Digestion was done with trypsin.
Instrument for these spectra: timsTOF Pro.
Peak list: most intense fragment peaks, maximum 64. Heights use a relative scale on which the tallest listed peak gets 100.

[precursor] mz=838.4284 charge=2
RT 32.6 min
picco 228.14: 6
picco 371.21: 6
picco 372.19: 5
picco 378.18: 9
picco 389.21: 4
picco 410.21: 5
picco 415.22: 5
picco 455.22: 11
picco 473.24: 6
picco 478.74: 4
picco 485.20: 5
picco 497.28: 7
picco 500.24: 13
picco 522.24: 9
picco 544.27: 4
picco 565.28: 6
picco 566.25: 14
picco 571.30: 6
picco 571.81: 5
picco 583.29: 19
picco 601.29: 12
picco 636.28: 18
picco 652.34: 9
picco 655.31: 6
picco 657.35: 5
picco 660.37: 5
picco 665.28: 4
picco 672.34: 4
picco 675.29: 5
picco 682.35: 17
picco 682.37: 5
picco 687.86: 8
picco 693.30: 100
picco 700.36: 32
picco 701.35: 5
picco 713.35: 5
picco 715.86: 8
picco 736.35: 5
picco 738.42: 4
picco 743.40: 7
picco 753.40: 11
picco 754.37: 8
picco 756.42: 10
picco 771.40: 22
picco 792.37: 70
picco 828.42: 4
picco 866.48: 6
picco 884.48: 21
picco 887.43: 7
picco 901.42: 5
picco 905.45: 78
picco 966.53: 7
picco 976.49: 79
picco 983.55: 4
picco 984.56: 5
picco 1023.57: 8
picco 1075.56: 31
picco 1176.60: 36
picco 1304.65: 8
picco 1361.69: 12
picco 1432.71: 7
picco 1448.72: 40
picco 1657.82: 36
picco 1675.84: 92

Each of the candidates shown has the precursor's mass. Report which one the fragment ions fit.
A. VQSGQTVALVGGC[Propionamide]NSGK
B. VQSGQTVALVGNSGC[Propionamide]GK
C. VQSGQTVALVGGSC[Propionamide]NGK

Answer: B
How many b and y ions match? 18 for A, 20 for B and 18 for C.

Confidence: 0.99
Matched peaks: 378.18 y3 | 522.24 y5 | 636.28 y6 | 693.30 y7 | 792.37 y8 | 905.45 y9 | 976.49 y10 | 1075.56 y11 | 1176.60 y12 | 1304.65 y13 | 1361.69 y14 | 1448.72 y15 | 228.14 b2 | 372.19 b4 | 500.24 b5 | 601.29 b6 | 700.36 b7 | 771.40 b8 | 884.48 b9 | 983.55 b10 | 675.29 y7-H2O | 887.43 y9-H2O | 672.34 y14-H2O++ | 715.86 y15-H2O++ | 583.29 b6-H2O | 682.35 b7-H2O | 753.40 b8-H2O | 754.37 b8-NH3 | 866.48 b9-H2O | 966.53 b10-NH3 | 743.40 a8 | 1675.84 precursor